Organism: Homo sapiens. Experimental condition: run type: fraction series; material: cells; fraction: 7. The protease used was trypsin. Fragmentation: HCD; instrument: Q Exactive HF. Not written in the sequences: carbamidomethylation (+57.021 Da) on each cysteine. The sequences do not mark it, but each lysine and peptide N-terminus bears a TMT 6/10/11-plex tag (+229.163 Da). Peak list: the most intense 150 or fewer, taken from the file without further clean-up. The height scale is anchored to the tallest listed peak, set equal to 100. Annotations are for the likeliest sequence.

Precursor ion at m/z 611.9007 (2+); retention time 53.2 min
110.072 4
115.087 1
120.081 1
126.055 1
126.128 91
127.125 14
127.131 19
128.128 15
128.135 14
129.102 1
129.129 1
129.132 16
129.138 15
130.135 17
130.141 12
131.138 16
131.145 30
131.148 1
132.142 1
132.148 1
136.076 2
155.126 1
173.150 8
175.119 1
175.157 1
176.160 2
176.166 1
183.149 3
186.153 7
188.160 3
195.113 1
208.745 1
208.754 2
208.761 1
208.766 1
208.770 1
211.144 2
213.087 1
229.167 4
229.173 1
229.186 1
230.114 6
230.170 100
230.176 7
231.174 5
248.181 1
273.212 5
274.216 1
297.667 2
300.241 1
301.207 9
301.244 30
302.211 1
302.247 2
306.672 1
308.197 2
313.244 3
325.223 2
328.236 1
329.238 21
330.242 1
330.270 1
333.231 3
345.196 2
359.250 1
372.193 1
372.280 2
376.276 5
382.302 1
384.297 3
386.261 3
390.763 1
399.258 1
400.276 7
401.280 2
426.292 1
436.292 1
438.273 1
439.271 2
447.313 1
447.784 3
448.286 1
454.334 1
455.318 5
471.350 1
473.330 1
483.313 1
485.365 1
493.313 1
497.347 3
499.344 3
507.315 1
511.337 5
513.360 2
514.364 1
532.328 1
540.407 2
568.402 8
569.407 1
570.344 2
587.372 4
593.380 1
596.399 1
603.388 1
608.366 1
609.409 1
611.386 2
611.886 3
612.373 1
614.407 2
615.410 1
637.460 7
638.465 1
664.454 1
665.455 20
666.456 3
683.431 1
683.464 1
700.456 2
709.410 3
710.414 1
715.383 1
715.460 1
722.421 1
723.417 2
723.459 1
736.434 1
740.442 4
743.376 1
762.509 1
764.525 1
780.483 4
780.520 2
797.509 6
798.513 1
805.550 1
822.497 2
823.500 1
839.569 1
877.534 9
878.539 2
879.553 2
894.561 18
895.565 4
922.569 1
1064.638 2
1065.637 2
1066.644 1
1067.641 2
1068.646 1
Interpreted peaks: y1 at 376.276, y2 at 473.330, y4 at 683.464, y5 at 797.509, y5(2+) at 399.258, y6 at 894.561, y6(2+) at 447.784, b1 at 329.238, b2 at 426.292, y1-NH3 at 359.250, y2-H2O at 455.318, y4-H2O at 665.455, y5-NH3 at 780.483, y6-NH3 at 877.534, y6-NH3(2+) at 439.271, a1 at 301.244, precursor-NH3(2+) at 603.388, int LPP at 308.197, whole tag at 230.170, reporter at 126.128, reporter at 127.125, reporter at 127.131, reporter at 128.128, reporter at 128.135, reporter at 129.129, reporter at 129.132, reporter at 129.138, reporter at 130.135, reporter at 130.141, reporter at 131.138, reporter at 131.145, reporter at 131.148, reporter M+1 at 132.142, reporter M+1 at 132.148, whole tag M+1 at 231.174, a1 M+1 at 302.247, b1 M+1 at 330.242, y6(2+) M+1 at 448.286, y4-H2O M+1 at 666.456, y5 M+1 at 798.513, y6-NH3 M+1 at 878.539, y6 M+1 at 895.565
Match: VPNLPPK
Estimated confidence: likely, 65%
Lower-ranked matches: another sequence or form (unlikely, 35%)
Observed mass: 1221.787 Da
Further peaks fit a co-eluting peptide: AVITTMK [z=2] - b2 at 400.276, y2 at 507.315, b3 at 513.360, y3 at 608.366, b4 at 614.407, y4 at 709.410, b5 at 715.460, y5 at 822.497